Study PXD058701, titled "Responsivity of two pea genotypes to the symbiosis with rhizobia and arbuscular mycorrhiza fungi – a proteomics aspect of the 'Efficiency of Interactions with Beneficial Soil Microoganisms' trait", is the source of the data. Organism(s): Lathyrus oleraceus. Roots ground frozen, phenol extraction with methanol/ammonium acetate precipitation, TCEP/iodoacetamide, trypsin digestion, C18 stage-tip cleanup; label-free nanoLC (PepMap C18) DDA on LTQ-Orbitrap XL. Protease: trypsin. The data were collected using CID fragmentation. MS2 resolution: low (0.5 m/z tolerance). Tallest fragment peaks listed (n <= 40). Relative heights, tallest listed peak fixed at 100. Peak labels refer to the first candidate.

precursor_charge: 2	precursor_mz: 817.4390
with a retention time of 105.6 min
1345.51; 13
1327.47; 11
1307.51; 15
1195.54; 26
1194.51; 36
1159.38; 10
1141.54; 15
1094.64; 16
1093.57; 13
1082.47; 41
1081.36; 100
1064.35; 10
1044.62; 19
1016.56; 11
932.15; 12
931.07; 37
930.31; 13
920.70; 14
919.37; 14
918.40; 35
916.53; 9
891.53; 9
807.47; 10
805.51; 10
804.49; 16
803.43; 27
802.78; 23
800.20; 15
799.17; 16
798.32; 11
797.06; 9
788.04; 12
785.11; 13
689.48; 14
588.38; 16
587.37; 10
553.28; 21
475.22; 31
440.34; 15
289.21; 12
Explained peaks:
289.21	y3 +GGR
475.22	y4 +W
588.38	y5 +L
689.48	y6 +T
803.43	y7 +N
918.40	y8 +D
1081.36	y9 +Y
1194.51	y10 +I
1307.51	y11 +L
440.34	b5
553.28	b6 +I
1159.38	b11
1345.51	b12 +W
1064.35	y9-NH3
1141.54	b11-H2O
804.49	y7 M+1
919.37	y8 M+1
1082.47	y9 M+1
1195.54	y10 M+1
Assignment: VGGLLIYDNTLWGGR (0.99)
PTMs: none | Monoisotopic mass: 1632.8624 Da | Mass error: +0.6 ppm | Intensity explained: 61% | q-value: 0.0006 | From protein: Caffeoyl-CoA O-methyltransferase (KIW84_011252, A0A9D4YM77) | Protein positions: 174-188 | Organism: Pisum sativum | Neutral mass: 1632.863 Da | Stretches of unproven order: V1-L4, G13-R15